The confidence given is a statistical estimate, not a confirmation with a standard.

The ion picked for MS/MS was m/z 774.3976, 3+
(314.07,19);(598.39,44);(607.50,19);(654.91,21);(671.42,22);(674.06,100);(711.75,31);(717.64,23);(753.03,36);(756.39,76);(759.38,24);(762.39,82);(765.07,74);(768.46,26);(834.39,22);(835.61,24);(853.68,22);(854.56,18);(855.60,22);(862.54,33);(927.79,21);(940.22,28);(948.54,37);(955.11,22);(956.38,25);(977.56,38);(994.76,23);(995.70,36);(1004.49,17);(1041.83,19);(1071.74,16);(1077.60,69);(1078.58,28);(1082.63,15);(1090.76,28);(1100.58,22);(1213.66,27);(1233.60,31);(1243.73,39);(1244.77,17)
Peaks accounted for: 598.39: y5; 977.56: b9; 862.54: b17^2; 711.75: y6; 1090.76: b10; 1213.66: y12-H2O; 768.46: y7; 956.38: y9; 853.68: b17-H2O^2; 855.60: y8; 1100.58: y11; 955.11: b19^2; 654.91: b12^2; 314.07: y2; 607.50: y12-H2O^2; 1004.49: b20^2; 1082.63: y11-H2O
Proposed sequence: LAHEINADLIMSGTSGLNAVER(+10.01), probability 0.99
PTMs: a heavy SILAC label on R22
Calculated mass: 2320.1721 Da
Error: -0.5 ppm
Share of listed intensity explained: 33%
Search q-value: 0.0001
Taxon: Staphylococcus aureus
Neutral mass: 2320.171 Da
Order not shown by the fragments: L1-L9, N18-A19, E21-R22

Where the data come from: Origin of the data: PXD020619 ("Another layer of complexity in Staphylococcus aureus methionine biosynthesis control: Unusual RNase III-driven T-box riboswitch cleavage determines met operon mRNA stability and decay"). Derived from Staphylococcus aureus subsp. aureus str. Newman. The sample: strain: Newman; material: cells; medium: chemically defined medium without methionine; treatment: methionine addition after methionine deprivation; dose: 10 mM methionine. Enzyme: trypsin. MS2 resolution: low (0.5 m/z tolerance).